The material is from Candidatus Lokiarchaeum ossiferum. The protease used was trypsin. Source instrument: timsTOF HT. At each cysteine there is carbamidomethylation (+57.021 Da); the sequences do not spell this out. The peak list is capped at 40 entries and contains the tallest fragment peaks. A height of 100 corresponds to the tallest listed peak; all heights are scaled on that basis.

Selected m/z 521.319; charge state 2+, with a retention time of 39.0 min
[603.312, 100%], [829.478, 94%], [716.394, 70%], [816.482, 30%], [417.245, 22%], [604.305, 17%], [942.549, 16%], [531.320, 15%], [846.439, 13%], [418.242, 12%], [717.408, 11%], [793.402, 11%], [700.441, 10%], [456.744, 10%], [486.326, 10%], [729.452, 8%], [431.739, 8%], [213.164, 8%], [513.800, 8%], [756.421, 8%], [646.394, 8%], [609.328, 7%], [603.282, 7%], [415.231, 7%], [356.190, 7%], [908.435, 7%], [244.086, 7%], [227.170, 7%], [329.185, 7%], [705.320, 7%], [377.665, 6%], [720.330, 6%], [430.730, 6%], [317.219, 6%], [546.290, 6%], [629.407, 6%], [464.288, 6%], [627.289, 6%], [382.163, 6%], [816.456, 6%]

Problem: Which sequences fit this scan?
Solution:
1. VLILGEGGVGK - secure, 99%

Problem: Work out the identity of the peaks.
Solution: 417.245 y5 | 546.290 y6 +E | 603.312 y7 +G | 716.394 y8 +L | 829.478 y9 +I | 942.549 y10 +L | 213.164 b2 +VL

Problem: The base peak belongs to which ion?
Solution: You are looking at y7 at m/z 603.312, which corresponds to the last 7 residues (GEGGVGK), charge 1+.

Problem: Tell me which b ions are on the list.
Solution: b2.